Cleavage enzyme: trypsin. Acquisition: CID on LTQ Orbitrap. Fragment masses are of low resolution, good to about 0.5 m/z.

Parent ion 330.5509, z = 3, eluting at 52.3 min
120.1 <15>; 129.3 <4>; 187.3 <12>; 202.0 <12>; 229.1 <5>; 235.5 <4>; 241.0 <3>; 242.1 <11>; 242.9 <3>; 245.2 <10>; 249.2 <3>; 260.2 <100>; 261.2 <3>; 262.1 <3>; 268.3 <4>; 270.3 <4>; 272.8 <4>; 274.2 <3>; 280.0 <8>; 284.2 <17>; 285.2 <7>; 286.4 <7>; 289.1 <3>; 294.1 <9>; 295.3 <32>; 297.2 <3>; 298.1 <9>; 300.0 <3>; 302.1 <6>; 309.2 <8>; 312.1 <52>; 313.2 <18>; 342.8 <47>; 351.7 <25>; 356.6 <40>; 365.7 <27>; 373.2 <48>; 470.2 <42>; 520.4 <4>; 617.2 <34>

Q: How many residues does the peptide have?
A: Peptide length = 8 residues.

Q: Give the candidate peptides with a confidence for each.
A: KLLDFLIK
P(correct): 85%
Other candidates: KLLDFILK 5%

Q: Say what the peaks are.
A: 260.2 y2 +IK, 373.2 y3 +L, 187.3 y3++, 520.4 y4 +F, 242.1 b2 +KL, 470.2 b4 +LD, 235.5 b4++, 617.2 b5 +F, 356.6 b6-H2O++, 309.2 b5++ or y5-H2O++, 365.7 b6++ or y6-H2O++, 120.1 imm. F